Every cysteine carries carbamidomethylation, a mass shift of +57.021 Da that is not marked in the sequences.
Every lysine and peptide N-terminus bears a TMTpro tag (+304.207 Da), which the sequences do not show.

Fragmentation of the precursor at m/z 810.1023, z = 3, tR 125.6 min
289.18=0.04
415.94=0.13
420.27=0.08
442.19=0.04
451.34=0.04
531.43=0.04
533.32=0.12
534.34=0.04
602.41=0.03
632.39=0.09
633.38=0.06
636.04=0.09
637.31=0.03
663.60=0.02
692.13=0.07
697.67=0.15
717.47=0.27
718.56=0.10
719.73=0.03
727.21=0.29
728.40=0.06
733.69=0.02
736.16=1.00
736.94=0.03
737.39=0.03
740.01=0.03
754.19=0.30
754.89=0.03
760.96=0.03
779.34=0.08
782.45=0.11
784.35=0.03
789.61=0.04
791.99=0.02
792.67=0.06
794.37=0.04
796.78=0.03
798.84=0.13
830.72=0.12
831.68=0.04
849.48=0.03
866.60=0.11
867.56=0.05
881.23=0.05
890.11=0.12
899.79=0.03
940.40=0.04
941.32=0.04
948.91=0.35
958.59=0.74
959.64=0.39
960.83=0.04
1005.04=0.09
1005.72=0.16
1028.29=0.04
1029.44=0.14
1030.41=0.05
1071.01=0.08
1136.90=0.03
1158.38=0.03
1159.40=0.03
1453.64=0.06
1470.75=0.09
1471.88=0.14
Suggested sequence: LIADLQPNTEYSFVLMNR (99%)
Molecular formula: C103[13C]7H175N25[15N]2O32S; Error: +2.4 ppm; Backbone bonds with an ion: 13 of 17; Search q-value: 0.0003; Protein: Receptor-type tyrosine-protein phosphatase F (Ptprf, A2A8L5); Residues: 1054-1071; Precursor neutral mass: 2427.285 Da; Order not fixed by the main ion series: L1-I2, P7-T9, N17-R18
Fragment ions: y2 at 289.18 | b5²⁺ at 415.94 | y3 at 420.27 | b2 at 531.43 | y4 at 533.32 | y4 iso1 at 534.34 | b3 at 602.41 | y5 at 632.39 | b9²⁺ at 636.04 | b4 at 717.47 | b4 iso1 at 718.56 | y12²⁺ at 736.16 | y6 at 779.34 | b5 at 830.72 | b5 iso1 at 831.68 | y7-NH3 at 849.48 | y7 at 866.60 | y7 iso1 at 867.56 | b13-H2O²⁺ at 890.11 | b14²⁺ at 948.91 | b6 at 958.59 | b6 iso1 at 959.64 | b15²⁺ at 1005.04 | y8 at 1029.44 | y8 iso1 at 1030.41 | b16²⁺ at 1071.01 | y12 at 1470.75

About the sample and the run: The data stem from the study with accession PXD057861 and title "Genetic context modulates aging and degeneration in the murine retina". Biological source: Mus musculus. Sample conditions: material: retina; mixed conditions: nine mouse strains at 4, 12 and 18 months, both sexes, plus pooled carrier channel. Proteins were cut into peptides with trypsin. Instrument: Orbitrap Eclipse; fragmentation: CID. Fragments were measured at unit resolution, so match them within 0.5 m/z.